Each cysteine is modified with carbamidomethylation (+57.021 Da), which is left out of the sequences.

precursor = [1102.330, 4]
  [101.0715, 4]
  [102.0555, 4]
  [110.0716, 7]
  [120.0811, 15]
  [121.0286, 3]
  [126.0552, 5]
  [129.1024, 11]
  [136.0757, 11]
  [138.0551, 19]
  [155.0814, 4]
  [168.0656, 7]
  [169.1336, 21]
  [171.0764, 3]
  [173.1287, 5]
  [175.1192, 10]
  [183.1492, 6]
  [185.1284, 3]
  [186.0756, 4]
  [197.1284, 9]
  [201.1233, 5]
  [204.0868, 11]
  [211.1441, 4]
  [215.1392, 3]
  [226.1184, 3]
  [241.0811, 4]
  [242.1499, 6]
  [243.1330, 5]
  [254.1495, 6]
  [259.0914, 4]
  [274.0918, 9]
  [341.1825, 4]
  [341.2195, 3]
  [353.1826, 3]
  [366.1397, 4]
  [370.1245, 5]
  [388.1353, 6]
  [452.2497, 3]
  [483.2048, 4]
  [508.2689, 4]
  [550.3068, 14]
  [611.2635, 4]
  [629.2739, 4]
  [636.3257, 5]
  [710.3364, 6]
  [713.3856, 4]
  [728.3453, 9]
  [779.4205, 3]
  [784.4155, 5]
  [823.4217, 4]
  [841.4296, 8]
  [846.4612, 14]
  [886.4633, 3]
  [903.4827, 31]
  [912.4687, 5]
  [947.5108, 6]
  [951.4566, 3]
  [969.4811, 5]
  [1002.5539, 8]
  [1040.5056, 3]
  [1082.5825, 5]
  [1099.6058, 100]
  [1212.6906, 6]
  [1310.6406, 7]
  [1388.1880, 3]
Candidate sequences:
* EEELQVIQPDKSISVAAGESATLHCTVTSLIPVGPIQWFR [good]
Mods: only the fixed ones; Theoretical neutral mass: 4405.2628 Da; Matched intensity: 74%; Bonds covered: 14 of 39; Source protein: Signal-regulatory protein beta-1 isoform 3 (SIRPB1, Q5TFQ8); Protein positions: 30-69; Protein's organism: Homo sapiens; Neutral mass: 4405.291 Da; Order taken from the database: L4-Q5, P9-L30, P35-I36, W38-F39
Peak identities: 101.07 = imm. Q | 102.06 = a(1) | 110.07 = imm. H | 120.08 = imm. F | 155.08 = internal-GP | 169.13 = internal-PV-CO | 173.13 = internal-SI-CO | 175.12 = y(1) | 183.15 = internal-IP-CO | 197.13 = internal-PV | 201.12 = internal-SI | 211.14 = internal-IP | 215.14 = internal-TL | 226.12 = internal-QP | 241.08 = b(2)-H2O | 242.15 = internal-LQ | 243.13 = internal-EL | 254.15 = internal-PVG | 259.09 = b(2) | 341.18 = internal-PDK | 341.22 = internal-LQV | 370.12 = b(3)-H2O | 388.14 = b(3) | 452.25 = y(7)^2 | 483.20 = b(4)-H2O | 508.27 = y(3) | 550.31 = y(9)^2 | 611.26 = b(5)-H2O | 629.27 = b(5) | 636.33 = y(4) | 710.34 = b(6)-H2O | 728.35 = b(6) | 823.42 = b(7)-H2O | 841.43 = b(7) | 846.46 = y(6) | 886.46 = y(7)-NH3 | 903.48 = y(7) | 969.48 = b(8) | 1002.55 = y(8) | 1082.58 = y(9)-NH3 | 1099.61 = y(9) | 1212.69 = y(10)

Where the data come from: Sample from Homo sapiens. Peptide fragmentation: HCD.